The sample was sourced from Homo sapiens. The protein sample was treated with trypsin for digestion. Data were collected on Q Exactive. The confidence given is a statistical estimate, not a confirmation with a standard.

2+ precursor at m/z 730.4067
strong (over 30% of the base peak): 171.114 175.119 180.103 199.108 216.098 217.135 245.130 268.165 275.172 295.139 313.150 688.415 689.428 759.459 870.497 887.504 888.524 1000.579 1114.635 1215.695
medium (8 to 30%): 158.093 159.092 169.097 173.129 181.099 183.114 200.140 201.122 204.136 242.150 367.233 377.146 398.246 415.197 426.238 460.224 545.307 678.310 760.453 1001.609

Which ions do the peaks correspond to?
688.415 = y6, 887.504 = y8, 175.119 = y1, 759.459 = y7, 313.150 = PTN internal, 217.135 = a2, 268.165 = PAV internal, 1215.695 = y11, 1114.635 = y10, 1000.579 = y9, 245.130 = b2, 216.098 = TN internal, 870.497 = y8-NH3, 295.139 = PTN-H2O internal, 171.114 = AV internal, 199.108 = PT internal, 169.097 = AP internal, 367.233 = PAVV internal, 460.224 = b4, 426.238 = PTNI internal, 181.099 = PT-H2O internal, 158.093 = y1-NH3, 242.150 = IQ internal

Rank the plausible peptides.
FPTNIQAPAVVFR
Confidence in the match: 99%

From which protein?
Isoform C of Fibulin-1 (FBLN1, P23142-4), residues 593 to 605.

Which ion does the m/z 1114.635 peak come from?
The annotation at m/z 1114.635 is y10, which stands for the last 10 residues (NIQAPAVVFR), charge 1+.

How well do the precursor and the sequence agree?
m/z (calc) = 730.4064; error = +0.4 ppm.